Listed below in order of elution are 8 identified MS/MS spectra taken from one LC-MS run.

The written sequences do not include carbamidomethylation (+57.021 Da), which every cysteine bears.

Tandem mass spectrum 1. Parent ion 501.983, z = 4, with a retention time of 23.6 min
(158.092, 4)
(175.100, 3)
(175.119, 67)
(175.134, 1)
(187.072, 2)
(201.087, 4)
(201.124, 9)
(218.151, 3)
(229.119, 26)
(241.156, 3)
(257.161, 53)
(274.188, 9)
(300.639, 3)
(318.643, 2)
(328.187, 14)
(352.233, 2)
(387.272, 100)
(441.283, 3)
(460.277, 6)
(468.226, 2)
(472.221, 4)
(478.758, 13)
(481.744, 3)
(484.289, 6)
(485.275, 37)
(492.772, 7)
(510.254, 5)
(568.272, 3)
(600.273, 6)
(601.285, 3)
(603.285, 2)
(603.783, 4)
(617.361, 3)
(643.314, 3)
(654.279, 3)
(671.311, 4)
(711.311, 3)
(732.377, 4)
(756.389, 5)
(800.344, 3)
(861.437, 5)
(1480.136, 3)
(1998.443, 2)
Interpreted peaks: {"y2": 218.151, "y6": 617.361, "y7": 732.377, "y8": 861.437, "y9++": 481.744, "y10++": 510.254, "y12++": 603.285, "b4": 472.221, "b5": 600.273, "b5++": 300.639, "b6": 671.311, "b7": 800.344, "y2-NH3": 201.124, "b6-NH3": 654.279, "a6": 643.314}
Leading candidate: GREEQAEADGTEDGDKVAK
Confidence: fairly high
Modifications: none
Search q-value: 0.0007

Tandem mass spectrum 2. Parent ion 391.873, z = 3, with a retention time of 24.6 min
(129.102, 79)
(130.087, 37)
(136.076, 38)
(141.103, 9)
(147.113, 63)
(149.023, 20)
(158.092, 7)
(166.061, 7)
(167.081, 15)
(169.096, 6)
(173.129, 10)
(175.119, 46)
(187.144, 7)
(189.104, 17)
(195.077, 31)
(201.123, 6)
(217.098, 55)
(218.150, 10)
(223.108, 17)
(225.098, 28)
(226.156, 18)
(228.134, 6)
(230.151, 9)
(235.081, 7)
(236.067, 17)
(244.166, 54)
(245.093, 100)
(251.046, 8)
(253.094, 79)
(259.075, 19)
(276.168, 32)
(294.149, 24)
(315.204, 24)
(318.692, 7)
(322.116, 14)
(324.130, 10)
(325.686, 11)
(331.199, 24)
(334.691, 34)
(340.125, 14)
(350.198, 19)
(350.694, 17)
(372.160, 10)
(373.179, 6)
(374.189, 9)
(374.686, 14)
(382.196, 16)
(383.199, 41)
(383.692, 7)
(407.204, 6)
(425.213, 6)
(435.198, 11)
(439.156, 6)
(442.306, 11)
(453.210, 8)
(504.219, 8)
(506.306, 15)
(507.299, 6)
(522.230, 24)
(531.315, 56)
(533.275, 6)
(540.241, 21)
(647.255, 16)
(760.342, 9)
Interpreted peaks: {"y1": 147.113, "y2": 218.150, "y3": 315.204, "b6": 647.255, "b6++": 324.130, "b7": 760.342, "y1-H2O": 129.102, "y1-NH3": 130.087, "y2-NH3": 201.123}
Leading candidate: AHHEGDIVPAK
Confidence: fairly high
Modifications: none
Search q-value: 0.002

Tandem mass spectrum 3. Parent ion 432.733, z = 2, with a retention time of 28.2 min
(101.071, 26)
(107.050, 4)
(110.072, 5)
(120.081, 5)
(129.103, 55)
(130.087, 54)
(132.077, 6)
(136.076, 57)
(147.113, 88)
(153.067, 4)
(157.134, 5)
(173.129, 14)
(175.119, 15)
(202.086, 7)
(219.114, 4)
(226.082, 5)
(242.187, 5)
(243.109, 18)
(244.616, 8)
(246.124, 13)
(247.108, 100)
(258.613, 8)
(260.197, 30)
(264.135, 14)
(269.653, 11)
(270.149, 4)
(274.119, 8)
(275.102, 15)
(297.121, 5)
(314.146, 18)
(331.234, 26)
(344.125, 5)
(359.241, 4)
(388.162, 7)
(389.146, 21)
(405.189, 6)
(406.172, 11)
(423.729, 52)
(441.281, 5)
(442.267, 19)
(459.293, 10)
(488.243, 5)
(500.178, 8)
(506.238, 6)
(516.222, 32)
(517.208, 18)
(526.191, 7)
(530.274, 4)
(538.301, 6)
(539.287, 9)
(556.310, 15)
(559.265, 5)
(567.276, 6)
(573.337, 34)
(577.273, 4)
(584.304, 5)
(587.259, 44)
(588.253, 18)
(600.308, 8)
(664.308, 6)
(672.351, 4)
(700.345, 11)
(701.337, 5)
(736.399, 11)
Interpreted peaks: {"y1": 147.113, "y2": 260.197, "y3": 331.234, "y4": 459.293, "y5": 573.337, "y6": 736.399, "b3": 406.172, "y1-H2O": 129.103, "y1-NH3": 130.087, "y2-H2O": 242.187, "y4-H2O": 441.281, "y4-NH3": 442.267, "y5-NH3": 556.310, "b2-H2O": 274.119, "b2-NH3": 275.102, "b3-H2O": 388.162, "b3-NH3": 389.146, "b4-H2O": 516.222, "b4-NH3": 517.208, "b5-H2O": 587.259, "b6-H2O": 700.345, "a1": 101.071, "a2": 264.135, "p-H2O++": 423.729, "int NQ": 243.109, "int NQA": 314.146, "imm. Y": 136.076}
Leading candidate: QYNQALK
Confidence: high
Modifications: none
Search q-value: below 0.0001

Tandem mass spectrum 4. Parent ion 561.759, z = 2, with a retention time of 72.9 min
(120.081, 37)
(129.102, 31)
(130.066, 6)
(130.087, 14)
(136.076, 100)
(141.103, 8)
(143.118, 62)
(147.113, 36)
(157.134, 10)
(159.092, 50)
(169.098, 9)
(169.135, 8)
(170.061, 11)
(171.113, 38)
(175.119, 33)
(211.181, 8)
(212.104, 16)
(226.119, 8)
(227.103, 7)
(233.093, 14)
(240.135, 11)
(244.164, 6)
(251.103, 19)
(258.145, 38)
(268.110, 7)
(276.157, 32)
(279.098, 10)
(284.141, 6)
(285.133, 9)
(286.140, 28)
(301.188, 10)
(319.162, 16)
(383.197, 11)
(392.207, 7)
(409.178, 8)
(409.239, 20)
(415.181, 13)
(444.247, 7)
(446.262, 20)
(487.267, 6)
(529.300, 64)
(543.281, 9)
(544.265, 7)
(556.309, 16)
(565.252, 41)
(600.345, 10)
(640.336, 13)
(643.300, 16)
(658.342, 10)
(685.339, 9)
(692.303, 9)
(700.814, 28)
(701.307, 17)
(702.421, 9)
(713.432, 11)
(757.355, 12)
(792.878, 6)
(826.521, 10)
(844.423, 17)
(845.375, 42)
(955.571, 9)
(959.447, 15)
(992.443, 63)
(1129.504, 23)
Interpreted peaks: {"y1": 147.113, "y3": 319.162, "y5": 529.300, "y6": 658.342, "y7": 844.423, "y8": 959.447, "b2": 279.098, "y1-H2O": 129.102, "y1-NH3": 130.087, "y6-H2O": 640.336, "a2": 251.103, "int LGD": 286.140, "imm. Y": 136.076, "imm. W": 159.092}
Leading candidate: YDWEPLGDK
Confidence: high
Modifications: none
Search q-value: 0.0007
Source protein: Sorting nexin (101740506, A0A8R2G958)
Position in protein: 448-456

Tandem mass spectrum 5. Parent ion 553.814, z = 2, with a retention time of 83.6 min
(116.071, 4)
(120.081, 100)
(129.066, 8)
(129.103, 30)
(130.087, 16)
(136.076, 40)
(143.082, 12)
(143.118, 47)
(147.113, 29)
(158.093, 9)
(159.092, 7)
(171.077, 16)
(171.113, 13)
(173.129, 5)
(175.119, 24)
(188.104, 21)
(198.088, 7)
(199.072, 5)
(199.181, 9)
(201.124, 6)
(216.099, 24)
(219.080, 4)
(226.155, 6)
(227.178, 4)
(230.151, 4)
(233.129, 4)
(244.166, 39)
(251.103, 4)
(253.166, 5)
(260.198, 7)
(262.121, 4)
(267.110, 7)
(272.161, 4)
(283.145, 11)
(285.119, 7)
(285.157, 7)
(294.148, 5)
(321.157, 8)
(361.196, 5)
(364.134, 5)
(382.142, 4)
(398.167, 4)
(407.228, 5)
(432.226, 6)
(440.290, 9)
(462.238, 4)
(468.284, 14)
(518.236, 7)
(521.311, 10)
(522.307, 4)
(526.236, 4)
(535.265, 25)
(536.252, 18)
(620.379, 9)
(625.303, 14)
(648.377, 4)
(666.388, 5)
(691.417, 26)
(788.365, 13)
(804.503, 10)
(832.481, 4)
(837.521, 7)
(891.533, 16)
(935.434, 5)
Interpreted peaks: {"y1": 147.113, "y2": 260.198, "y4": 521.311, "y5": 620.379, "y6": 691.417, "y7": 804.503, "y8": 891.533, "b2": 216.099, "y1-H2O": 129.103, "y1-NH3": 130.087, "b2-H2O": 198.088, "b2-NH3": 199.072, "b3-H2O": 285.119, "a2": 188.104, "int SIA": 272.161, "int AVN": 285.157, "int AVNF": 432.226, "imm. F": 120.081}
Leading candidate: NTSIAVNFLK
Confidence: high
Modifications: none
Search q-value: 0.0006
Source protein: PAT complex subunit CCDC47 (101738481, A0A8R1WK87)
Position in protein: 150-159
Probably co-isolated: GLFYSMYPK (2+, m/z 553.27): b2 171.113, y2 244.166, y3 407.228, y5 625.303, y6 788.365, y7 935.434

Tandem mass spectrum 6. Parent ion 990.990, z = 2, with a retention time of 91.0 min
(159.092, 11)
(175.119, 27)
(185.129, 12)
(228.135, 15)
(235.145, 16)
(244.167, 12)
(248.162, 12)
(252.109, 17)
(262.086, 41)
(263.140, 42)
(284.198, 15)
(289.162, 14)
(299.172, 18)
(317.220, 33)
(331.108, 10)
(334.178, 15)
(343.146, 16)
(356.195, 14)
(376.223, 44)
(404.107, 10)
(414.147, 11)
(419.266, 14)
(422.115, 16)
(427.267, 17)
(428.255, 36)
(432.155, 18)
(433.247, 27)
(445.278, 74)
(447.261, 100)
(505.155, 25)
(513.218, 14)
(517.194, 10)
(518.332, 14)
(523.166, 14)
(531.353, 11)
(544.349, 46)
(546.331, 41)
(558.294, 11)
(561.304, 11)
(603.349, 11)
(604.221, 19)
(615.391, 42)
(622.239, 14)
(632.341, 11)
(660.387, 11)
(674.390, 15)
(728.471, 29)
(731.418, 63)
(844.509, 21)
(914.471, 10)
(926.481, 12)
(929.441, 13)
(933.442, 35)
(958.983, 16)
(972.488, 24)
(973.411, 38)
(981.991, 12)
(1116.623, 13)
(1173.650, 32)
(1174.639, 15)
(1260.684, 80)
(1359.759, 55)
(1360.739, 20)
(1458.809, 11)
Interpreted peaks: {"y2": 248.162, "y5": 531.353, "y6": 660.387, "y7": 731.418, "y8": 844.509, "y11": 1116.623, "y12": 1173.650, "y13": 1260.684, "y14": 1359.759, "y15": 1458.809, "b2": 262.086, "b3": 422.115, "b4": 523.166, "b5": 622.239, "b3-H2O": 404.107, "b4-H2O": 505.155, "b5-H2O": 604.221, "p-H2O++": 981.991, "int ALV": 284.198, "int NIA": 299.172}
Leading candidate: TCCTVVSGGTNIAEALVTK
Confidence: high
Modifications: only the fixed ones
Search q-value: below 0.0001
Source protein: Staphylococcal nuclease domain-containing protein 1 (Tudor-SN, D9N4J4)
Position in protein: 417-435

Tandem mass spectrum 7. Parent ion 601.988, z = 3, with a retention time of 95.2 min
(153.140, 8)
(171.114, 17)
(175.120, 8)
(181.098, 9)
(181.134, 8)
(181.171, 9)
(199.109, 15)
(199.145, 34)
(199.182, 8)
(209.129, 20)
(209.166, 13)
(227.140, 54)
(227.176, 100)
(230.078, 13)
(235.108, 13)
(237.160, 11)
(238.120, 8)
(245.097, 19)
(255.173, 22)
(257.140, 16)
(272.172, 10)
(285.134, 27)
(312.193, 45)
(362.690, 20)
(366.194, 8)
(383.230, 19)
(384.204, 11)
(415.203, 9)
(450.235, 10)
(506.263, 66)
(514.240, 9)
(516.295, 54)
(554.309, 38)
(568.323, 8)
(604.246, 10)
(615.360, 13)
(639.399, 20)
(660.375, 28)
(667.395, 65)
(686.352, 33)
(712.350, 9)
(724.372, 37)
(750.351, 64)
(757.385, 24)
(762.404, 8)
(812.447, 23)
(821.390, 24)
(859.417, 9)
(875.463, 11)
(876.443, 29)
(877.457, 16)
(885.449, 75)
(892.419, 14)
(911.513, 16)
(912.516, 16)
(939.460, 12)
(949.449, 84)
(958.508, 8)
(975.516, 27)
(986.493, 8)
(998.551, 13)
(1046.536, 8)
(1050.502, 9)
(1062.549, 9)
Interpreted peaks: {"y4": 514.240, "y6": 724.372, "y6++": 362.690, "y9": 939.460, "b2": 285.134, "b3": 384.204, "b5": 554.309, "b6": 667.395, "y4-CH4SO": 450.235, "y6-CH4SO": 660.375, "y9-CH4SO": 875.463, "b3-H2O": 366.194, "a2": 257.140, "a6": 639.399}
Leading candidate: HFVLGLPTGGTPLGM(ox)YK
Confidence: fairly high
Modifications: oxidation on M15
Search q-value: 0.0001
Source protein: Glucosamine-6-phosphate isomerase (101746460, A0A8R2AKN6)
Position in protein: 34-50

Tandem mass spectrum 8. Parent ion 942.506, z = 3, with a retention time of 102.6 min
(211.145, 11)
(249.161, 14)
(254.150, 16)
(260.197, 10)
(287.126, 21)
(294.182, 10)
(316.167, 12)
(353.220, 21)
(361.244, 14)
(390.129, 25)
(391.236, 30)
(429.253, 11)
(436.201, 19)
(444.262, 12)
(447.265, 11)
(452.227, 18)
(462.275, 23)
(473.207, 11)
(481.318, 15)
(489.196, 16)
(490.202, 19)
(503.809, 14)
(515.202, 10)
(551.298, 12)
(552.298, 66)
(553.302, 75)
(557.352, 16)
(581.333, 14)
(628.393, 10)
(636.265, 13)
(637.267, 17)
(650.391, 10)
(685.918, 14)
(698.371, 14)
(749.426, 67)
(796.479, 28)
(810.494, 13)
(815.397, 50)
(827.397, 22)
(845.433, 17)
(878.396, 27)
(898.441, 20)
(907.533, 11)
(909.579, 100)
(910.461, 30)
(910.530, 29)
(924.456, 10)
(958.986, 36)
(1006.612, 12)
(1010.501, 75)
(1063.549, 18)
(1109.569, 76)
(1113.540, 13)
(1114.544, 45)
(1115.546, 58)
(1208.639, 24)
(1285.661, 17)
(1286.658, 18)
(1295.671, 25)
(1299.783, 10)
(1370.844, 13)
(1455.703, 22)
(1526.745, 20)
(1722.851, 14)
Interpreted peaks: {"y2": 260.197, "y3": 361.244, "y5": 581.333, "y7": 749.426, "y9": 1010.501, "y10": 1109.569, "y11": 1208.639, "y12": 1295.671, "y13": 1455.703, "y14": 1526.745, "y16": 1722.851, "y17++": 910.461, "y18++": 958.986, "b2": 211.145, "b4": 429.253, "b5": 557.352, "b8": 810.494, "b10": 1006.612, "b10++": 503.809, "b13": 1299.783, "b13++": 650.391, "b14": 1370.844, "b14++": 685.918, "int PGV": 254.150, "int VPP": 294.182, "int PAF": 316.167, "int PGVV": 353.220, "int VPPP": 391.236, "int PAFK": 444.262, "int PPPVA": 462.275}
Leading candidate: LPAFKPGVVPPPVACSVVTCPAGYTLK
Confidence: high
Modifications: only the fixed ones
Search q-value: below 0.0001
Source protein: Hemocytin (P98092)
Position in protein: 1569-1595

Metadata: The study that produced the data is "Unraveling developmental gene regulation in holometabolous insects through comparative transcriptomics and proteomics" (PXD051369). Sample origin: Bombyx mori. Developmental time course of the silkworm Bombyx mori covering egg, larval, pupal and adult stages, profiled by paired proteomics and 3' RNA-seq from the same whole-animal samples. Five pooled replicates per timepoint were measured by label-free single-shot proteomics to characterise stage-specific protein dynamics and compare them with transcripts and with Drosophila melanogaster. Enzyme used for proteolysis: trypsin. Fragmentation by HCD; spectra measured on Orbitrap Exploris 480.